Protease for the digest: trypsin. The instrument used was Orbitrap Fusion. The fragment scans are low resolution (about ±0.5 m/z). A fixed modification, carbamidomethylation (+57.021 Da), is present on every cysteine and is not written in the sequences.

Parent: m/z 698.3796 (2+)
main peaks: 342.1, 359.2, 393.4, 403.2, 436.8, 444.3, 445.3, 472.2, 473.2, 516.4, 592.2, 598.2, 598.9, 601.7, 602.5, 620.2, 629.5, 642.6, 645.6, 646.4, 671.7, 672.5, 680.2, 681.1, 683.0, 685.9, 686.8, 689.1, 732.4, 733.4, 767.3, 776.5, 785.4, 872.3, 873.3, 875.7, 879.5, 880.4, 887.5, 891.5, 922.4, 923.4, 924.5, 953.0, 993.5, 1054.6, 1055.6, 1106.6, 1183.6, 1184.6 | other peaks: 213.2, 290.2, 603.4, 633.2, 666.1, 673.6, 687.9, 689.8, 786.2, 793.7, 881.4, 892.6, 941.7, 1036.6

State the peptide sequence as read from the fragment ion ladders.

The precursor ion at m/z 698.3796 carries charge 2+, so its neutral mass is 1394.745 Da.

The y series is read from the C-terminus and starts from water plus a proton (19.018):
y2 290.2: +271.2 = a gap, perhaps D + R
y3 403.2: +113.0 = L/I
y4 516.4: +113.2 = L/I
y5 629.5: +113.1 = L/I
y6 776.5: +147.0 = F
y7 891.5: +115.0 = D
y8 1054.6: +163.1 = Y
y9 1183.6: +129.0 = E
Difference between MH+ and the last y ion: 212.2 = a gap, perhaps D + P, or L/I + V

The b-ion series, read from the N-terminus, with a start of 1.007 (one proton):
b2 213.2: +212.2 = a gap, perhaps D + P, or L/I + V
b3 342.1: +128.9 = E
b5 620.2: +278.1 = a gap, perhaps D + Y, or F + M, or M + M(+15.99)
b6 767.3: +147.1 = F
b7 880.4: +113.1 = L/I
b8 993.5: +113.1 = L/I
b9 1106.6: +113.1 = L/I
Subtract the last b ion from the whole peptide (MH+, less water): 271.1 = a gap, perhaps D + R

The steps fix [gap 212.2]EYDFLLL[gap 271.2], where a mass stands for residues that they leave open. Read L as L or I.

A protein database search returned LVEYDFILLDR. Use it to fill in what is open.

212.2: LV, 212.152 by calculation
271.2: DR, 271.128 by calculation
Whole peptide: calculated 1394.745 Da, measured 1394.745.

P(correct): 0.99
Identified fragments:
ion	m/z
b2	213.2
y2	290.2
b3	342.1
y3	403.2
y4	516.4
y9^2+	592.2
b5	620.2
y5	629.5
b6	767.3
y6	776.5
b7	880.4
b7 M+1	881.4
y7	891.5
y7 M+1	892.6
b8	993.5
y8-H2O	1036.6
y8	1054.6
y8 M+1	1055.6
b9	1106.6
y9	1183.6
y9 M+1	1184.6